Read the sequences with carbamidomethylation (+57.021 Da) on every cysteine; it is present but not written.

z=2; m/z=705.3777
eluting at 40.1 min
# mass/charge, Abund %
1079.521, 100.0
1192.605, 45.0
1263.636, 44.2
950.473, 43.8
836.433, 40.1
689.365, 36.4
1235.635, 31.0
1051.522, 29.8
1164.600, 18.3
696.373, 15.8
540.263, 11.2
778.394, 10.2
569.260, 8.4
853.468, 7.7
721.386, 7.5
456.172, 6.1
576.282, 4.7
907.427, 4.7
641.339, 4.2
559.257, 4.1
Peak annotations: 1079.521 -> b8, 1192.605 -> b9, 1263.636 -> b10, 950.473 -> b7, 836.433 -> b6, 689.365 -> b5, 1051.522 -> a8, 696.373 -> precursor-H2O++, 540.263 -> b8++, 721.386 -> y6, 576.282 -> b4, 559.257 -> b4-NH3
Best match: [+27.9949]-IRDYLFNELAK - toss-up

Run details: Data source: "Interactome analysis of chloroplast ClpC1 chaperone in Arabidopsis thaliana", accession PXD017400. The origin of the sample is Arabidopsis thaliana. Sample conditions: material: rosette leaf, StrepTactin affinity eluate. The protease here was trypsin. Measured on Q Exactive.